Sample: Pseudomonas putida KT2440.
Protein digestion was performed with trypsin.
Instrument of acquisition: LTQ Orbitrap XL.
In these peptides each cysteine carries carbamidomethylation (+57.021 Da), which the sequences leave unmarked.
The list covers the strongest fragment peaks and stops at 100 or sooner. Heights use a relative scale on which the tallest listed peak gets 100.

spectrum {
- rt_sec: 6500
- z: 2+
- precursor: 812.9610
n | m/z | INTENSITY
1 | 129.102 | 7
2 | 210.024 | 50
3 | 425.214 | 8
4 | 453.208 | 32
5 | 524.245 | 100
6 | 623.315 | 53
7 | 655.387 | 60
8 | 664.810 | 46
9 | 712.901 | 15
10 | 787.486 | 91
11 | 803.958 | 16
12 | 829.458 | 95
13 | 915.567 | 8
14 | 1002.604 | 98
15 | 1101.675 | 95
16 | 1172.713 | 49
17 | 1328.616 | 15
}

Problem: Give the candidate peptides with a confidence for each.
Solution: SLDHAVSKPLVFVGR [confident, 99%]

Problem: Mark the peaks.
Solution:
- 524.25: b5
- 1002.60: y9
- 1101.68: y10
- 787.49: y7
- 655.39: y12++
- 623.32: b6
- 1172.71: y11
- 453.21: b4
- 803.96: p-H2O++
- 712.90: y13++
- 425.21: a4
- 915.57: y8

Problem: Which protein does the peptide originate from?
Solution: ATP-binding protein (PP_3988, Q88FU4), residues 420 to 434.

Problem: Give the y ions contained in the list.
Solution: y7, y8, y9, y10, y11, y12 and y13.

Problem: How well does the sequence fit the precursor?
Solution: -1.4 ppm, based on a calculated m/z of 812.9621.